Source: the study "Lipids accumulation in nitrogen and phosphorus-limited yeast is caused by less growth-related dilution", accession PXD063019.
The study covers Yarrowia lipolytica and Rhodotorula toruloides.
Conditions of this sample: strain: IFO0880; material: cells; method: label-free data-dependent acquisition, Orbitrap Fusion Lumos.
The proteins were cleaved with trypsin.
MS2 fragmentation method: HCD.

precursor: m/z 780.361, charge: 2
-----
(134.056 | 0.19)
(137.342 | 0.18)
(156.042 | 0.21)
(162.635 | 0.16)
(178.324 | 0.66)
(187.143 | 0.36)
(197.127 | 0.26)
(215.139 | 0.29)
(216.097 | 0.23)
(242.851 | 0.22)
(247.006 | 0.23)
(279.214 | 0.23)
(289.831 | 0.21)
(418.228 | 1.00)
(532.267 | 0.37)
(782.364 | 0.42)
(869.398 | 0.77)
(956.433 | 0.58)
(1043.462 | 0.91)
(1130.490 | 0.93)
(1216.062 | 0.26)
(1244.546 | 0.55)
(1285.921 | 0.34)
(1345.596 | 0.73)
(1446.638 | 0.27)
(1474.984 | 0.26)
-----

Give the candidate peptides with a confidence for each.
ITTNSSSSSYNPSSK
Confidence: 0.99
Alternative assignments: none in contention

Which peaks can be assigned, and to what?
a2+ at 187.143, b2-H2O+ at 197.127, b2+ at 215.139, internal TN at 216.097, y4+ at 418.228, y5+ at 532.267, y7+ at 782.364, y8+ at 869.398, y9+ at 956.433, y10+ at 1043.462, y11+ at 1130.490, y12+ at 1244.546, y13+ at 1345.596, y14+ at 1446.638